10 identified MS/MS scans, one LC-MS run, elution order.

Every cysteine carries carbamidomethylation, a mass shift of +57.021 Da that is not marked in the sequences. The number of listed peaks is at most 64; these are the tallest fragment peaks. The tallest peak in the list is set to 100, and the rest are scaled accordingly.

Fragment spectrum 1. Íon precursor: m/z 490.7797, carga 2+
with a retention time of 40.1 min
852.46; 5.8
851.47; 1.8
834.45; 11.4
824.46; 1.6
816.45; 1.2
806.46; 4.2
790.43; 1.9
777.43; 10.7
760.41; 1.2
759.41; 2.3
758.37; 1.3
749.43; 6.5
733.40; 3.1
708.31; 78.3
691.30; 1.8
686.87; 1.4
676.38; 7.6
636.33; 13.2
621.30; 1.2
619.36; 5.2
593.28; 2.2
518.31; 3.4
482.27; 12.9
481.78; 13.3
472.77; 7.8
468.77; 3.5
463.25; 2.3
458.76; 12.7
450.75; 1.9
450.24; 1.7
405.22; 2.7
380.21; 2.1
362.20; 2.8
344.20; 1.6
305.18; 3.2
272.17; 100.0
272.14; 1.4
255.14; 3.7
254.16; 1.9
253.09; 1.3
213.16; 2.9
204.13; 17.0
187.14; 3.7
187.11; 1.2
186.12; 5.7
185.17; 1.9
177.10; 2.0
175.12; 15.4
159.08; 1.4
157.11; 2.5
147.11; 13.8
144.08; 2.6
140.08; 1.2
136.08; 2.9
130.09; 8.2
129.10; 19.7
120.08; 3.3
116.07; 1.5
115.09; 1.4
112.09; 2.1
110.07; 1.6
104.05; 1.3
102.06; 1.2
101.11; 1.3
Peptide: RFTLTGTGK
Est. probability: 99%
Other candidates: n/a
Explained peaks: Imm-K = 101.11, Imm-R-NH3 = 112.09, Imm-F = 120.08, y1-H2O = 129.10, y1-NH3 = 130.09, y1 = 147.11, y2-H2O = 186.12, y2-NH3 = 187.11, y2 = 204.13, y3 = 305.18, y4-H2O = 344.20, y4 = 362.20, b7-H2O++ = 380.21, b3 = 405.22, y5 = 463.25, precursor-H2O++ = 481.78, precursor-NH3++ = 482.27, b4 = 518.31, b5 = 619.36, b6 = 676.38, a7 = 749.43, b7-H2O = 759.41, b7 = 777.43, a8 = 806.46, b8-H2O = 816.45, y8 = 824.46, b8 = 834.45

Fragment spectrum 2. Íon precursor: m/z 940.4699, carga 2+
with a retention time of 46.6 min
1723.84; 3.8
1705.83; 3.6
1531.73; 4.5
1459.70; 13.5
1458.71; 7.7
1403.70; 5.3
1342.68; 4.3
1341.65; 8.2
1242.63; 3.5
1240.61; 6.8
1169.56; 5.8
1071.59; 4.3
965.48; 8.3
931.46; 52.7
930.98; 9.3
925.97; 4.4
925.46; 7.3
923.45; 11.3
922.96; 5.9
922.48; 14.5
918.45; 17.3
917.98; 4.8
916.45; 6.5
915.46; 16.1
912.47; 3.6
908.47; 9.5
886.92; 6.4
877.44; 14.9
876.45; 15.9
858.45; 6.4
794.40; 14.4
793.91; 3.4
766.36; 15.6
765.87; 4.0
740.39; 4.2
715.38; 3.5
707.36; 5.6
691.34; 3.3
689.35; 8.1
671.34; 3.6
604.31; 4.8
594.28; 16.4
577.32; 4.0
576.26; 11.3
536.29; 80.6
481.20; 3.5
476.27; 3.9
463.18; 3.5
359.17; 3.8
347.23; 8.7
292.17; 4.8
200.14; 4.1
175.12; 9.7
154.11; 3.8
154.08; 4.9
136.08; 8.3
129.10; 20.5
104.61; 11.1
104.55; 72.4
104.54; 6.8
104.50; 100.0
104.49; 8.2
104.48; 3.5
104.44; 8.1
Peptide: ASYSLTADRGPANVTNSR
Est. probability: 90%
Other candidates: n/a
Explained peaks: Imm-Y = 136.08, y1 = 175.12, y3-NH3 = 359.17, y10++ = 536.29, y13-NH3++ = 671.34, y8 = 858.45, y9 = 915.46, precursor-H2O++ = 931.46, b9 = 965.48, y11-NH3 = 1169.56, y12-NH3 = 1240.61, y13-NH3 = 1341.65, b14 = 1403.70, b17 = 1705.83

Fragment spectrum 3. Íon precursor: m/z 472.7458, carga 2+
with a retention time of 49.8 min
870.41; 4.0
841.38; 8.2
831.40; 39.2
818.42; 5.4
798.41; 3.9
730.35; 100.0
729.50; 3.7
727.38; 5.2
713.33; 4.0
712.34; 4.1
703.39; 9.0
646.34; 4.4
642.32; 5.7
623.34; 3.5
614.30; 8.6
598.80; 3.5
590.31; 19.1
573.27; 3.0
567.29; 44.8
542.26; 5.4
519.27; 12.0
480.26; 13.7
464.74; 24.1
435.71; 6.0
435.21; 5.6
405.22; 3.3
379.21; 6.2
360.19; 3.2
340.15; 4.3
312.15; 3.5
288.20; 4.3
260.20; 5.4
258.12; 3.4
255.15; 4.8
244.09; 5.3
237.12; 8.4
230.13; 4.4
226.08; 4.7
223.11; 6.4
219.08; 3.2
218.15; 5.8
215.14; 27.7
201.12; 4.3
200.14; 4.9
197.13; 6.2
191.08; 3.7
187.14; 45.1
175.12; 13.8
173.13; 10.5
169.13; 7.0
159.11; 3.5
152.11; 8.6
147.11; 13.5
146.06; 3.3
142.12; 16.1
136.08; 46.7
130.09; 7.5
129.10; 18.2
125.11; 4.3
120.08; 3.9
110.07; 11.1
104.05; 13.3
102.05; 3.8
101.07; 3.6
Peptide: LTYSTGFR
Est. probability: 99%
Other candidates: n/a
Explained peaks: Imm-F = 120.08, Imm-Y = 136.08, y1 = 175.12, a2 = 187.14, b2-H2O = 197.13, b2 = 215.14, b3-H2O = 360.19, y3 = 379.21, y4 = 480.26, y5 = 567.29, y6-H2O = 712.34, y6-NH3 = 713.33, y6 = 730.35, y7 = 831.40
Apparently also in the isolation window: QDIANMVR/2 at m/z 473.74, with b2 = 244.09, y3 = 405.22, y4 = 519.27, y5 = 590.31, y6 = 703.39, y7 = 818.42

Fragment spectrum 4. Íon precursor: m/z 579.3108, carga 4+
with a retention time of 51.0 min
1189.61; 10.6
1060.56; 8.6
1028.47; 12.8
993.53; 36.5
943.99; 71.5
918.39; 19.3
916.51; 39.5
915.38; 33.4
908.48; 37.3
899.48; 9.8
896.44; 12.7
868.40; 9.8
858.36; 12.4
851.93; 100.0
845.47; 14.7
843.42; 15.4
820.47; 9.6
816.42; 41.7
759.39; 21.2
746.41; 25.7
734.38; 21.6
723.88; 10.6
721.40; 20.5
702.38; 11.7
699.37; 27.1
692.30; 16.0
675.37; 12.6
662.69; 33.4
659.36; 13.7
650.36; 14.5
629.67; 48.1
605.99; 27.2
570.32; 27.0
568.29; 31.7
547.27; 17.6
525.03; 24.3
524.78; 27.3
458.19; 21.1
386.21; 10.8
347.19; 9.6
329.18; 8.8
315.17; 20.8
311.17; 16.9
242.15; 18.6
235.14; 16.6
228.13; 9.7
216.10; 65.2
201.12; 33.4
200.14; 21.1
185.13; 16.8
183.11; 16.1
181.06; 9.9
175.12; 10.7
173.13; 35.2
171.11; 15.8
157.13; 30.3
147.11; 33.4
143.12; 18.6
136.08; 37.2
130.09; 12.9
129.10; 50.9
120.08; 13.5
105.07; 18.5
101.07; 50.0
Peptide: ISQVAIANAEKESQVAKAEAEK
Est. probability: 99%
Other candidates: n/a
Explained peaks: Imm-Q = 101.07, y1-H2O = 129.10, y1-NH3 = 130.09, internal-VA-CO = 143.12, y1 = 147.11, internal-AI-CO = 157.13, internal-VA = 171.11, a2 = 173.13, b2-H2O = 183.11, internal-AI = 185.13, internal-AK = 200.14, b2 = 201.12, internal-SQ = 216.10, internal-QV = 228.13, b3-H2O = 311.17, internal-SQV = 315.17, b3 = 329.18, y3 = 347.19, y5 = 547.27, y16+++ = 568.29, y17+++ = 605.99, y18+++ = 629.67, y12++ = 659.36, y19+++ = 662.69, y6 = 675.37, y13++ = 723.88, y21+++ = 734.38, y7 = 746.41, y14++ = 759.39, y15++ = 816.42, y16-NH3++ = 843.42, y8 = 845.47, y16++ = 851.93, y17-H2O++ = 899.48, y17++ = 908.48, y18++ = 943.99, y19++ = 993.53, y10 = 1060.56, y11 = 1189.61

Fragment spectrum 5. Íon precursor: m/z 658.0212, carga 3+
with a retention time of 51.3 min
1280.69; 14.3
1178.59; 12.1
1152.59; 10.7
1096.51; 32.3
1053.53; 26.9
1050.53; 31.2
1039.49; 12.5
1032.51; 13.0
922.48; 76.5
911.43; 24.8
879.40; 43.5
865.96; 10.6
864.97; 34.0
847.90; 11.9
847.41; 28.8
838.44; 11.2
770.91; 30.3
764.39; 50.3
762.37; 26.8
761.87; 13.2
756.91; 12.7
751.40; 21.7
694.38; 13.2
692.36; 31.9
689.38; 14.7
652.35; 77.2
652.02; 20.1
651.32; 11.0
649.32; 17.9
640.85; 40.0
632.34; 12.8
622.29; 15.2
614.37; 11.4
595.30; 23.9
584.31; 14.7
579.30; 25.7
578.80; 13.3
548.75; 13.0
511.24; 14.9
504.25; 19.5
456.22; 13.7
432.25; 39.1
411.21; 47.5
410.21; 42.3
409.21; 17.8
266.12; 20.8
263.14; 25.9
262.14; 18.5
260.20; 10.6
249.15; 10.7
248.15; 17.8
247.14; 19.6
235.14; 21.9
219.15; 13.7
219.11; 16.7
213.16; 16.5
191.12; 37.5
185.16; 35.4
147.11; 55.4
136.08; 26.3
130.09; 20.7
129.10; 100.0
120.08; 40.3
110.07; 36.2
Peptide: KDNLNTRPEVIPYPSTK
Est. probability: 99%
Other candidates: n/a
Explained peaks: y1-H2O = 129.10, y1-NH3 = 130.09, Imm-Y = 136.08, y1 = 147.11, y4 = 432.25, b10++ = 584.31, y5 = 595.30, b11-NH3++ = 632.34, b11++ = 640.85, precursor-H2O+++ = 652.02, precursor-NH3+++ = 652.35, b12++ = 689.38, y6 = 692.36, y12++ = 694.38, y13++ = 751.40, b13++ = 770.91, y15++ = 864.97, y16++ = 922.48, b9-H2O = 1050.53, b11 = 1280.69

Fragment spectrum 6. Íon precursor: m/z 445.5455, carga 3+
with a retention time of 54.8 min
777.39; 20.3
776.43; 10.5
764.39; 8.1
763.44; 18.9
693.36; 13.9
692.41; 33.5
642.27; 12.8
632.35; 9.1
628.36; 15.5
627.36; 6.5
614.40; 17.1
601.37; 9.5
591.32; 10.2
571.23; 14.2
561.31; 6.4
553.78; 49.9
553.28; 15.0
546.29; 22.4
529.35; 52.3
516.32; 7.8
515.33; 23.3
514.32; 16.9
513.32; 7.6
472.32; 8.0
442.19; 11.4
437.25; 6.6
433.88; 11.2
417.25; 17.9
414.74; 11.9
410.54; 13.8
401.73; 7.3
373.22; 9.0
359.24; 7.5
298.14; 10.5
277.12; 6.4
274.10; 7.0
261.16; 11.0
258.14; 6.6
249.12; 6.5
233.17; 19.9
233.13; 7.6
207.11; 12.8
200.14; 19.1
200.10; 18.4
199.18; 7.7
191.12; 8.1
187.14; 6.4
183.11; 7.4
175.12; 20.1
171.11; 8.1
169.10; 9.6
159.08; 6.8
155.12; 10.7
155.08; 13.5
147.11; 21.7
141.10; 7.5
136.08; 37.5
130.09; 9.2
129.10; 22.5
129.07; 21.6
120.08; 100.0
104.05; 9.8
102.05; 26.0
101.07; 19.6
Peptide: TGDPAEAFEAAQK
Est. probability: 99%
Other candidates: n/a
Explained peaks: Imm-Q = 101.07, Imm-E = 102.05, Imm-F = 120.08, y1-H2O = 129.10, y1-NH3 = 130.09, y1 = 147.11, b2 = 159.08, y2-NH3 = 258.14, b3 = 274.10, internal-PAE = 298.14, y4 = 417.25, b5 = 442.19, y5 = 546.29, b6 = 571.23, b7 = 642.27, y6 = 693.36, y7 = 764.39

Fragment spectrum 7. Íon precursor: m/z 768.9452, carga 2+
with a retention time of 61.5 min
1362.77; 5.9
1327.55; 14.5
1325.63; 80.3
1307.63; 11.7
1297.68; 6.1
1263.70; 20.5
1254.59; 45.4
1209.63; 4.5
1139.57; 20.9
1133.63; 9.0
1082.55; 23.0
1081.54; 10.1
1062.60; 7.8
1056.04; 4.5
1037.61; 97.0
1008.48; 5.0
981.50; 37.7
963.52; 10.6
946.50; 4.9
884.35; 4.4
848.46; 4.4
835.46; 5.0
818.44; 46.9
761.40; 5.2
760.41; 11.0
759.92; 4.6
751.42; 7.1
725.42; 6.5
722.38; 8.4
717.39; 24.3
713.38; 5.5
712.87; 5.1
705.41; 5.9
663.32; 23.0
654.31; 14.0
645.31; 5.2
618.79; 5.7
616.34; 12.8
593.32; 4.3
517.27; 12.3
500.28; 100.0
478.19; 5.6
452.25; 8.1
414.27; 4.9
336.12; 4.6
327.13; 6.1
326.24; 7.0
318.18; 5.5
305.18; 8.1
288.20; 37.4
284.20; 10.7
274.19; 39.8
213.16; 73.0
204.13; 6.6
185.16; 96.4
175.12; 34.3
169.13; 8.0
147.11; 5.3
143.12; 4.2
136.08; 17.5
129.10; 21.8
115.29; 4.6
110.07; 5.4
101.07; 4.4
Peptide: VILIGNVGRDPEVR
Est. probability: 90%
Other candidates: n/a
Explained peaks: y1 = 175.12, a2 = 185.16, b2 = 213.16, y2 = 274.19, internal-LIG = 284.20, b3 = 326.24, y4 = 500.28, b10 = 1037.61, y10-NH3 = 1081.54, b12 = 1263.70, b13 = 1362.77

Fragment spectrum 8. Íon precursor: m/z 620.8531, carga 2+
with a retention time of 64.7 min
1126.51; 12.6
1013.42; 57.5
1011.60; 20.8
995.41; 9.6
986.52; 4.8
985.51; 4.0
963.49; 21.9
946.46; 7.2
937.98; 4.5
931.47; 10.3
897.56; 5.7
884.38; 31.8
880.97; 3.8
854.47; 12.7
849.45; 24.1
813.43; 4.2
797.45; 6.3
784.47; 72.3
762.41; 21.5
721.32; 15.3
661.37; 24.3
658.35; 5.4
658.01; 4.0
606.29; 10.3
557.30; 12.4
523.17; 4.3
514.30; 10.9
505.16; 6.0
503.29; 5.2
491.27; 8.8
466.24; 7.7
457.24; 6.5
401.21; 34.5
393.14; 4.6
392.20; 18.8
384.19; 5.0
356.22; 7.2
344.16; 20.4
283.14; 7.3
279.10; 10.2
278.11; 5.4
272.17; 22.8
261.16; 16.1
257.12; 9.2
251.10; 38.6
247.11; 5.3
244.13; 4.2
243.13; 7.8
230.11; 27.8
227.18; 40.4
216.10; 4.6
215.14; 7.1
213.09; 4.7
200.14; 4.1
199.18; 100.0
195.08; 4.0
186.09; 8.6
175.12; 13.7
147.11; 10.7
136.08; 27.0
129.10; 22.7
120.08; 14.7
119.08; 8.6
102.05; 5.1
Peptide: TQNLPAIAGSLR
Est. probability: 90%
Other candidates: n/a
Explained peaks: y1 = 175.12, b2-NH3 = 213.09, internal-AGS = 216.10, b2 = 230.11, b3 = 344.16, b4 = 457.24, y5 = 503.29, y8 = 784.47, b9-NH3 = 849.45, y9 = 897.56, y10 = 1011.60
Apparently also in the isolation window: LLEYDDVMNK/2 at m/z 620.30, with y1 = 147.11, b2 = 227.18, y2 = 261.16, b3 = 356.22, y3 = 392.20, y4 = 491.27, y5 = 606.29, y6 = 721.32, y7 = 884.38, y8 = 1013.42, y9 = 1126.51

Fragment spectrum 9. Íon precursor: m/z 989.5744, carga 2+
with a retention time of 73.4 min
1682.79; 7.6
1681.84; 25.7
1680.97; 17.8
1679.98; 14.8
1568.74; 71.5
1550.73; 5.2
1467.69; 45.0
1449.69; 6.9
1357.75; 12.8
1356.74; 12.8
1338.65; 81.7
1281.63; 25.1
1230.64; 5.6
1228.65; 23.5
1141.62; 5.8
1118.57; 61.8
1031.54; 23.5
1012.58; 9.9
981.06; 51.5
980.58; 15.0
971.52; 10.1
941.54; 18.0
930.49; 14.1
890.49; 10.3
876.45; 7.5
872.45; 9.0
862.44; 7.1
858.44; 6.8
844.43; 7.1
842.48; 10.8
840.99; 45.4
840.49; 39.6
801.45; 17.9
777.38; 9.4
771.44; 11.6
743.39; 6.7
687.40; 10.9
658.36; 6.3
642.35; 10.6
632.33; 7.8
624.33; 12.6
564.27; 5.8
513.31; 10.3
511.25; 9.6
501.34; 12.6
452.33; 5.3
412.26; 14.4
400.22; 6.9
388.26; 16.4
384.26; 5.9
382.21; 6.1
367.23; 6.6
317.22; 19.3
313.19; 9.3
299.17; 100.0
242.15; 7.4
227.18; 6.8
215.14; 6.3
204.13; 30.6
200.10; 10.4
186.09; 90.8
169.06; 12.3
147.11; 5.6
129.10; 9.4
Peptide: QAVPLLKSEAPIVGTGIER
Est. probability: 90%
Other candidates: n/a
Explained peaks: b2 = 200.10, b3 = 299.17, internal-PIVG = 367.23, y3-NH3 = 400.22, y6 = 632.33, y16++ = 840.49, y16++ 13C = 840.99, y9 = 941.54, precursor-NH3++ = 981.06, y10 = 1012.58, y11 = 1141.62, y12 = 1228.65, y13 = 1356.74, y13 13C = 1357.75, y16 = 1679.98, y16 13C = 1680.97
Apparently also in the isolation window: GQILTEGYSTENGELALGK/2 at m/z 990.50, with y1 = 147.11, b2 = 186.09, y2 = 204.13, y3 = 317.22, y4 = 388.26, b4 = 412.26, y5 = 501.34, b5 = 513.31, b6 = 642.35, y7 = 687.40, y8 = 801.45, y9 = 930.49, y10 = 1031.54, y11 = 1118.57, y12 = 1281.63, y13 = 1338.65, y14 = 1467.69, y15 = 1568.74, y16 = 1681.84

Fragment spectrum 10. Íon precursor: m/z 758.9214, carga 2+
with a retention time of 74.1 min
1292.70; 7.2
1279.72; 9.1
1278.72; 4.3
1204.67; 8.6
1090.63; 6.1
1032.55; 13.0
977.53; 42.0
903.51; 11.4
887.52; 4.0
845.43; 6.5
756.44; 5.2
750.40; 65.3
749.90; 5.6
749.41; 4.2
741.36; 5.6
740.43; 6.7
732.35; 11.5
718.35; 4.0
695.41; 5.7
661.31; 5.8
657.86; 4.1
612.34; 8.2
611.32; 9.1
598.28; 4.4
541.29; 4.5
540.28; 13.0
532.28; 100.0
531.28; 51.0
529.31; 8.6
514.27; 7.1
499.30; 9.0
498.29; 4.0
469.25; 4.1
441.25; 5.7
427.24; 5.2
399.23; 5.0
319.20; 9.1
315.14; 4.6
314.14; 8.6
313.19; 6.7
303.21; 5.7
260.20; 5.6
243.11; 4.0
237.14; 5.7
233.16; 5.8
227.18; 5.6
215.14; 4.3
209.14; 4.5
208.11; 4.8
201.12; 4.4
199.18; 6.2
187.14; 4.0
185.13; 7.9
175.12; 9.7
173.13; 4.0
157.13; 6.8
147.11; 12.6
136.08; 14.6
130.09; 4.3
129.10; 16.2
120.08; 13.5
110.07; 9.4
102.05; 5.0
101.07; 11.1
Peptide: IAQNLPNYTIEIK
Est. probability: 99%
Other candidates: n/a
Explained peaks: Imm-Q = 101.07, Imm-E = 102.05, y1-H2O = 129.10, y1-NH3 = 130.09, Imm-Y = 136.08, y1 = 147.11, a2 = 157.13, b2 = 185.13, y2 = 260.20, b3 = 313.19, y11-H2O++ = 657.86, y6-NH3 = 749.41, precursor-NH3++ = 750.40, y8 = 977.53, y10 = 1204.67

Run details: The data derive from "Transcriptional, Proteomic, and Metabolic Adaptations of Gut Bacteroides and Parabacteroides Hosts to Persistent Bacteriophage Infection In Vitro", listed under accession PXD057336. The protein sample was treated with trypsin for digestion. MS2 spectra: HCD, acquired on Orbitrap Exploris 480.